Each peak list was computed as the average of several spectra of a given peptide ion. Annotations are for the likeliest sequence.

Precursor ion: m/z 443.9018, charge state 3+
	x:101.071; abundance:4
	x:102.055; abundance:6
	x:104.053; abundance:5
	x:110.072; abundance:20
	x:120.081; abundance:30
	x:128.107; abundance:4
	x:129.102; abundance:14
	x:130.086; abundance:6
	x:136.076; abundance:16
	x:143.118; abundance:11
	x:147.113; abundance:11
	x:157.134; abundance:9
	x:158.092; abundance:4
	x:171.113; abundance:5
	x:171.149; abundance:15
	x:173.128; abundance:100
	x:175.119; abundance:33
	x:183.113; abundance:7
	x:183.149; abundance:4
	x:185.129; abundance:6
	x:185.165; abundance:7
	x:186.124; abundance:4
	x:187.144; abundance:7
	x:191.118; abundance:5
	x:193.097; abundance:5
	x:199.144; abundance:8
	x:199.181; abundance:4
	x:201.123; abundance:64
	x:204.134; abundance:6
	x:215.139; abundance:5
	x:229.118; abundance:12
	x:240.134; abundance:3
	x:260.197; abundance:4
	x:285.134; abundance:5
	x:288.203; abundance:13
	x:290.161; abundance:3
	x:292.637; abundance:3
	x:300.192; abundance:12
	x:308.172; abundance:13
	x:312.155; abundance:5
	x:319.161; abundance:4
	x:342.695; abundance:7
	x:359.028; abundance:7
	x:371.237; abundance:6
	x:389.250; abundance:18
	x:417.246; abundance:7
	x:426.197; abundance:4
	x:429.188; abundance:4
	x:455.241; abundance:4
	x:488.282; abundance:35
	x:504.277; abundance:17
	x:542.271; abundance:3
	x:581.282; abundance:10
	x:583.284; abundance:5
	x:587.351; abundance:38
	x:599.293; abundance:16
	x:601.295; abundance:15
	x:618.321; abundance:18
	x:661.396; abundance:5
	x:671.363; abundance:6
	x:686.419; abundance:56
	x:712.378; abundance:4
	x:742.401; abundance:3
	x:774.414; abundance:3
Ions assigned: y1 +R at 175.119, y2 +I at 288.203, y3 +T at 389.250, y4 +D at 504.277, y5 +N at 618.321, b2 +AV at 171.113, b3 +H at 308.172, b4 +F at 455.241, b5 +S at 542.271, b6 +G at 599.293, b7 +L at 712.378, y1-NH3 at 158.092, y3-H2O at 371.237, y3-H2O^2+ at 186.124, y5-NH3 at 601.295, b3-H2O at 290.161, b6-H2O at 581.282, a2 at 143.118, internal HFSG at 429.188, immonium H at 110.072, immonium F at 120.081
Candidates, best first:
  AVHFSGLNDTIR - 0.99
Calculated monoisotopic mass: 1328.6837 Da; Matched intensity: 31%; Cleavages seen: 10 of 11; Source protein: Ribosomal RNA large subunit methyltransferase K/L (rlmL, P75864); Residues: 92-103

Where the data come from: Source species: Escherichia coli. Ion dissociation was performed by HCD.